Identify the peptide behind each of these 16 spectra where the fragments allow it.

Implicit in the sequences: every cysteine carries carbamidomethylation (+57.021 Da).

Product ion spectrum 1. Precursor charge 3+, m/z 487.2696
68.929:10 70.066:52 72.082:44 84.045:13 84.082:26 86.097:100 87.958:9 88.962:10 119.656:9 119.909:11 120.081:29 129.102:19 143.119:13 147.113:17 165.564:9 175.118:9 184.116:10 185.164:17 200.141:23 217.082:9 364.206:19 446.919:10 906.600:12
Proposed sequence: not identified

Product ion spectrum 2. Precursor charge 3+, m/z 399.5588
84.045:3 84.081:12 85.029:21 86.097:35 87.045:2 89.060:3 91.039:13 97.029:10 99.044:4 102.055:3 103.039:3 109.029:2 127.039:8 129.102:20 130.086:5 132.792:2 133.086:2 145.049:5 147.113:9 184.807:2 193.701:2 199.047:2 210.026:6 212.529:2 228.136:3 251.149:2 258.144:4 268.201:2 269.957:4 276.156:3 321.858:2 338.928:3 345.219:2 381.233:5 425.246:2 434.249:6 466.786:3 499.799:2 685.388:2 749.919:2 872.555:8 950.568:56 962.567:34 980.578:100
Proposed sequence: none found

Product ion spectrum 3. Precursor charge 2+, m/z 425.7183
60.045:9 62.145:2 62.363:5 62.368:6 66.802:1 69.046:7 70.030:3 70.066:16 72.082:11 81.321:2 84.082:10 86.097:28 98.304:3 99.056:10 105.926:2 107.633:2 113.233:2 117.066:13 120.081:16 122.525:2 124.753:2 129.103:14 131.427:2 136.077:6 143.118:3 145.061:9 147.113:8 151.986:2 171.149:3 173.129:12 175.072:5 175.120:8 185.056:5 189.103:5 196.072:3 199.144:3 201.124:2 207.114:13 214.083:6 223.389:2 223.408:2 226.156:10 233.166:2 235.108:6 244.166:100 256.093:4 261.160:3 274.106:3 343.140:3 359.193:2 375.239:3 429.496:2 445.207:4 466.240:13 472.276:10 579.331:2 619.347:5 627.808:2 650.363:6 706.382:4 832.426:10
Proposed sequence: GSSFLDPK
P(correct): 95%
Other candidates: -
Mass error: -1.4 ppm
Residues the ladder does not order: G1-S2
Assignments:
244.166	y2
86.097	L/I immonium
120.081	F immonium
70.066	P immonium
129.103	y1-18
207.114	internal SF-28
117.066	a2
84.082	K-17 immonium
472.276	y4
226.156	y2-18
60.045	S immonium
145.061	b2
147.113	y1
235.108	internal SF
214.083	b3-18
175.072	internal SS
619.347	y5
706.382	y6
261.160	internal FL
359.193	y3
233.166	internal FL-28

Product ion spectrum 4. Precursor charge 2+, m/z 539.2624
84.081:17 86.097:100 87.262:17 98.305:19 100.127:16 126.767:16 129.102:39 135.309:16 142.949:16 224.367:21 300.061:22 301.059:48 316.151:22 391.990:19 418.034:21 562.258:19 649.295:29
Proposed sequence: LSDLSSEGNR
P(correct): 75%
Other candidates: something else, 25%
Assignments:
86.097	L/I immonium
649.295	y6
316.151	b3
562.258	y5

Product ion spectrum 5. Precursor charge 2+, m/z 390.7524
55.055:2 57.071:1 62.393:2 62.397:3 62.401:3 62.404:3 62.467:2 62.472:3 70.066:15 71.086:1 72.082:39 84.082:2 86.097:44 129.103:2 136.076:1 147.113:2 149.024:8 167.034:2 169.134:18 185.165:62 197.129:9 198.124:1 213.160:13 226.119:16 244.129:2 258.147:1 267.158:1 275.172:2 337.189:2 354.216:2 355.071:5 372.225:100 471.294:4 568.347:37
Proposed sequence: VLPVPQK
P(correct): 80%
Other candidates: something else, 20%
Assignments:
372.225	y3
185.165	a2
86.097	L/I immonium
72.082	V immonium
568.347	y5
169.134	internal PV-28
226.119	internal PQ
70.066	P immonium
213.160	b2
197.129	internal PV
471.294	y4
354.216	y3-18
129.103	y1-18
84.082	K-17 immonium
147.113	y1
275.172	y2
258.147	y2-17
198.124	internal PQ-28

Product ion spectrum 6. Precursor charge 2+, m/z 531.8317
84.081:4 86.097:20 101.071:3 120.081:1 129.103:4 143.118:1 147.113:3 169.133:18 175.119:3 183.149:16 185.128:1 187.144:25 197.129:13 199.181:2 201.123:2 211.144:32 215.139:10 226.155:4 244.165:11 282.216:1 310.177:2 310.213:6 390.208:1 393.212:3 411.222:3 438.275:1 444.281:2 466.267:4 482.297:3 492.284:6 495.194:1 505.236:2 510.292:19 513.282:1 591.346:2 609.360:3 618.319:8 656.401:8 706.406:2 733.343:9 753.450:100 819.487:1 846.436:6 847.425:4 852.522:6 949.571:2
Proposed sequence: no confident match

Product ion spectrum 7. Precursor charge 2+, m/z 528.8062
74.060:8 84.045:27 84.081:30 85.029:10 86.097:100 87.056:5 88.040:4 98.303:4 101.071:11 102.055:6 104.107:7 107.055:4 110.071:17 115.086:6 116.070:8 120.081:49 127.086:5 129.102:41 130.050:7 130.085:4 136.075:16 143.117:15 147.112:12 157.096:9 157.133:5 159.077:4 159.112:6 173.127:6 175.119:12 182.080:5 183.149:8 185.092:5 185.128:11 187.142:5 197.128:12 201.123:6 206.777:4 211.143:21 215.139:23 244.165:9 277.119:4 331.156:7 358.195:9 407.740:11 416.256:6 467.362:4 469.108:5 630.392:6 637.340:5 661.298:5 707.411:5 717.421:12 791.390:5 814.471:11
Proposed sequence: ELPSTLAAVR
P(correct): 80%
Other candidates: something else, 20%
Assignments:
86.097	L/I immonium
84.045	E-18 immonium
215.139	a2
175.119	y1
717.421	y7
814.471	y8
407.740	y8^2
74.060	T immonium
102.055	a1
630.392	y6
416.256	y4

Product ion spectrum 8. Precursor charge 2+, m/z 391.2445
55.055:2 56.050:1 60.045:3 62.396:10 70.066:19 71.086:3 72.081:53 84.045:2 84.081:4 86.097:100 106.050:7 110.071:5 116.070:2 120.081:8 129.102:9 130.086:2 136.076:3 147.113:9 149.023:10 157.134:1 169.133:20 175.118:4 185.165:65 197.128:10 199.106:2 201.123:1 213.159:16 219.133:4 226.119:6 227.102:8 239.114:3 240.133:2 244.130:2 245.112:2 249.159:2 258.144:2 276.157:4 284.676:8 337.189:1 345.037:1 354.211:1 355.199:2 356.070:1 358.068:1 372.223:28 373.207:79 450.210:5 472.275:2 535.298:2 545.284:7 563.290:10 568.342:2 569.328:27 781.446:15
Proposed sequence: LVPVPEK
P(correct): 80%
Other candidates: something else, 20%
Assignments:
86.097	L/I immonium
373.207	y3
185.165	a2
72.081	V immonium
569.328	y5
169.133	internal VP-28
70.066	P immonium
213.159	b2
197.128	internal VP
147.113	y1
129.102	y1-18
227.102	internal PE
84.081	K-17 immonium
276.157	y2
472.275	y4
199.106	internal PE-28
84.045	E-18 immonium
355.199	y3-18
258.144	y2-18
130.086	y1-17

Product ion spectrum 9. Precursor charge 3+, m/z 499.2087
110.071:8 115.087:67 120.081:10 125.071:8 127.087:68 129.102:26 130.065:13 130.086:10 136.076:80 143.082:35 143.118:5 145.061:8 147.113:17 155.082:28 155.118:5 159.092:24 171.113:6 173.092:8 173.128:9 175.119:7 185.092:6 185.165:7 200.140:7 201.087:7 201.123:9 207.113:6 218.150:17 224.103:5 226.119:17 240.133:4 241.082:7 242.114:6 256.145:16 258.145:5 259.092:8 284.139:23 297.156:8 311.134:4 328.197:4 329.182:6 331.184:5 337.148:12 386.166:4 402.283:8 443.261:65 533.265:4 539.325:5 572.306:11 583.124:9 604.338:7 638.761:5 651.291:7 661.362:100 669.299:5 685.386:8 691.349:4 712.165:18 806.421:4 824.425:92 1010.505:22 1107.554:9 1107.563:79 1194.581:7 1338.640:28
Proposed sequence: unidentified

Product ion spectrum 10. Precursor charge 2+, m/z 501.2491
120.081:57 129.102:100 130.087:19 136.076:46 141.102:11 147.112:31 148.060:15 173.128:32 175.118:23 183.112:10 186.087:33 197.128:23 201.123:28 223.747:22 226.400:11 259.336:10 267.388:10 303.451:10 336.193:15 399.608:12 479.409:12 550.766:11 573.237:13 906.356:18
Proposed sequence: no confident match

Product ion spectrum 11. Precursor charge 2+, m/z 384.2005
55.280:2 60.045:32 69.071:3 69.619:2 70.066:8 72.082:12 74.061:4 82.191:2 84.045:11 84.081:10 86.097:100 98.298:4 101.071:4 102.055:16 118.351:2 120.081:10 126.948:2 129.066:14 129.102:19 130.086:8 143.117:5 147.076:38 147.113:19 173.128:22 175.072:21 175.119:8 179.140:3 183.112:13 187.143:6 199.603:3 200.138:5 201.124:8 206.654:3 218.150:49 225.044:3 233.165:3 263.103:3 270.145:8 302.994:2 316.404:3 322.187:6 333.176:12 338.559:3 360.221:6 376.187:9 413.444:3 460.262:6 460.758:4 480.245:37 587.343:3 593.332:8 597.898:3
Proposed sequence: SSIFDAK
P(correct): 85%
Other candidates: something else, 15%
Mass error: +0.4 ppm
Residues the ladder does not order: none
Assignments:
86.097	L/I immonium
218.150	y2
147.076	a2
480.245	y4
60.045	a1
175.072	b2
129.102	y1-18
147.113	y1
333.176	y3
120.081	F immonium
84.081	K-17 immonium
376.187	internal IFD
270.145	b3-18
201.124	y2-17
130.086	y1-17
593.332	y5
200.138	y2-18
263.103	internal FD

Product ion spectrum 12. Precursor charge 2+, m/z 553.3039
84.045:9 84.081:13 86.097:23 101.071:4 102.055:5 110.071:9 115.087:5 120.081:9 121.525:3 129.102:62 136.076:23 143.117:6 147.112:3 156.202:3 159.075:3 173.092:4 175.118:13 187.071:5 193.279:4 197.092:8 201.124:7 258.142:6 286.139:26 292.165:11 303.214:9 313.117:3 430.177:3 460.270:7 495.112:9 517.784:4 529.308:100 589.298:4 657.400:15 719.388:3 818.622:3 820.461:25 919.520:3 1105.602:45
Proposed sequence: ADVYKPSLGR
P(correct): 95%
Other candidates: -
Mass error: +0.4 ppm
Residues the ladder does not order: P6-G9
Assignments:
529.308	y5
1105.602	precursor
286.139	b3
820.461	y7
86.097	L/I immonium
136.076	Y immonium
657.400	y6
175.118	y1
84.081	K-17 immonium
292.165	internal YK
460.270	y8^2
201.124	internal SL
258.142	a3
187.071	b2
517.784	y9^2
159.075	a2

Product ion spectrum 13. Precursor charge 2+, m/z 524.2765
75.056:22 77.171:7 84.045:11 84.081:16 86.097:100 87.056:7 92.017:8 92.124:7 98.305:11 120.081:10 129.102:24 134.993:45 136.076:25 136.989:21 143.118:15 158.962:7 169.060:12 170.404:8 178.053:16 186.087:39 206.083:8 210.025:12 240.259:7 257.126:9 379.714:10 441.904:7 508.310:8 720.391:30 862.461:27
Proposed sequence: GQAAPDFTLK
P(correct): 80%
Other candidates: something else, 20%
Assignments:
86.097	L/I immonium
186.087	b2
720.391	y6
862.461	y8
129.102	y1-18
84.081	K-17 immonium
169.060	b2-17
84.045	Q-17 immonium
120.081	F immonium
257.126	b3
508.310	y4

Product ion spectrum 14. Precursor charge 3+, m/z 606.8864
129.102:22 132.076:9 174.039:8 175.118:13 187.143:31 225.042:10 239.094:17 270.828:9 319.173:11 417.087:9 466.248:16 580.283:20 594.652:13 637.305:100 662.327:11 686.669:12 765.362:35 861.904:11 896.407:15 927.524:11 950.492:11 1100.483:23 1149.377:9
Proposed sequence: no peptide assigned

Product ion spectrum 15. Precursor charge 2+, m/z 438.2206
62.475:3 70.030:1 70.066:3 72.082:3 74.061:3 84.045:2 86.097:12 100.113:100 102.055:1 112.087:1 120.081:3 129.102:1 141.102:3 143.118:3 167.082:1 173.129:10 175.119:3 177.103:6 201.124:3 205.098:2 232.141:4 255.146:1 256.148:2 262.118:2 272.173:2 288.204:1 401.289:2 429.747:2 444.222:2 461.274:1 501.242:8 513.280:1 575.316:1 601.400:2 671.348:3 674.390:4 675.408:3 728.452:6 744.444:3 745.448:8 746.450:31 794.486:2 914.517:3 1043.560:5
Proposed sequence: GFGIGPDGR
P(correct): 80%
Other candidates: something else, 20%
Assignments:
86.097	L/I immonium
501.242	y5
177.103	a2
232.141	y2
671.348	y7
175.119	y1
120.081	F immonium
70.066	P immonium
262.118	b3
205.098	b2
444.222	y4
112.087	R-17 immonium

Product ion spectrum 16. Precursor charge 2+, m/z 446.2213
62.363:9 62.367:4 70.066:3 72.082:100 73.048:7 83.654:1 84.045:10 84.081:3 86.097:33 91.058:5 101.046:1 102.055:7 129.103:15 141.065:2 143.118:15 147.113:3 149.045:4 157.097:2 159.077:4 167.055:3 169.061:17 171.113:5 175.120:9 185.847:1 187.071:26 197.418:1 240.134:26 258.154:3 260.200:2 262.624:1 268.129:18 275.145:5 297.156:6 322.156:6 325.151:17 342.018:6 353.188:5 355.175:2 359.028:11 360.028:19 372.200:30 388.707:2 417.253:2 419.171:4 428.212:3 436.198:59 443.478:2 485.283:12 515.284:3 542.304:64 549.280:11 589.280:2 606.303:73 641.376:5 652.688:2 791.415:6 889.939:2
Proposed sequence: EGVGLNM[Oxidation]R
P(correct): 95%
Other candidates: -
Mass error: +0.1 ppm
Residues the ladder does not order: E1-G2
Assignments:
72.082	V immonium
606.303	y5
542.304	y5-64
436.198	y3
86.097	L/I immonium
372.200	y3-64
187.071	b2
268.129	b3-18
325.151	b4-18
169.061	b2-18
143.118	internal GL-28
129.103	internal GV-28
485.283	y4-64
549.280	y4
84.045	E-18 immonium
175.120	y1
102.055	a1
322.156	y2
353.188	y6^2
641.376	y6-64
171.113	internal GL
275.145	y4^2
159.077	a2
419.171	y3-17
258.154	y2-64
589.280	y5-17
157.097	internal GV

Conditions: Organism of origin: Arabidopsis thaliana. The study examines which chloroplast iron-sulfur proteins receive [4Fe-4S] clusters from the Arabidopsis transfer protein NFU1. The protease used was trypsin. Recorded on Q Exactive. Peaks come from MaxQuant's processed lists, in which most multiply charged fragments are given as 1+.